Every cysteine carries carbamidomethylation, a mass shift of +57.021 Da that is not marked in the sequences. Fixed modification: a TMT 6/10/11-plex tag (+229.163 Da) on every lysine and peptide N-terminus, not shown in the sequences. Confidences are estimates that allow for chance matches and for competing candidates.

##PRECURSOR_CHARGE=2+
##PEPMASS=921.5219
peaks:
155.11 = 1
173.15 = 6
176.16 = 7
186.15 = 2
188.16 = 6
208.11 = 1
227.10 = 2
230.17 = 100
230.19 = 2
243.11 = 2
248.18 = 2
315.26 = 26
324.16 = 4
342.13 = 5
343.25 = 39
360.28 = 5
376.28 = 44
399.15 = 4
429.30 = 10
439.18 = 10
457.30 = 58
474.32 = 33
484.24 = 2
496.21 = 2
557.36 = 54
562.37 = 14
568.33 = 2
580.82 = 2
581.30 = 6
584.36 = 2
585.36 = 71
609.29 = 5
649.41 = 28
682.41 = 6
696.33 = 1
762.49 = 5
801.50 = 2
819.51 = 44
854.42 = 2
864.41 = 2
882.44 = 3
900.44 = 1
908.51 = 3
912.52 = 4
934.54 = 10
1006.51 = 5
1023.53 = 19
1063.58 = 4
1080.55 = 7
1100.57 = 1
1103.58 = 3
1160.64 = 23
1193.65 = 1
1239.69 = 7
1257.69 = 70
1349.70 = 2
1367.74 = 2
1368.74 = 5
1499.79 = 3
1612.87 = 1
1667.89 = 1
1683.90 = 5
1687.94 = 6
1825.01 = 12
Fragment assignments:
y1: 376.28
y3: 562.37
y4: 649.41
y5: 762.49
y6: 819.51
y7: 934.54
y8: 1063.58
y9: 1160.64
y9(2+): 580.82
y10: 1257.69
y12: 1499.79
b1: 343.25
b2: 457.30
b3: 585.36
b4: 682.41
b6: 908.51
b7: 1023.53
b8: 1080.55
b9: 1193.65
y6-H2O: 801.50
y11-H2O: 1367.74
b3-NH3: 568.33
b7-NH3: 1006.51
b11-H2O: 1349.70
a1: 315.26
a2: 429.30
a3: 557.36
p-H2O(2+): 912.52
int. PE: 227.10
int. NQ: 243.11
int. PPE: 324.16
int. PED: 342.13
int. PEDG: 399.15
int. PPED: 439.18
int. PPEDG: 496.21
int. PPEDGI: 609.29
whole tag: 230.17
Sequence: LNQPPEDGISSVK, probability 0.99
Modifications: only the fixed ones
Formula: C75[13C]8H138N18[15N]2O26
Calculated mass: 1841.0300 Da
Error: -0.4 ppm
Matched intensity: 85%
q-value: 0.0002
Protein: Mitotic checkpoint protein BUB3 (BUB3, O43684)
Protein's organism: Homo sapiens
Observed mass: 1841.029 Da

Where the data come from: The sample was prepared from Homo sapiens. The study measures time-resolved protein secretion of the hepatocyte cell lines HepG2 and HepaRG after acute-phase stimulation with IL1b or IL6, using short serum-free collection windows over several days. It also tests ADAM and matrix metalloprotease inhibitors, such as TAPI-0, for their effect on cell surface shedding. Samples were multiplexed with TMT labels. enzyme=trypsin. Recorded on Q Exactive.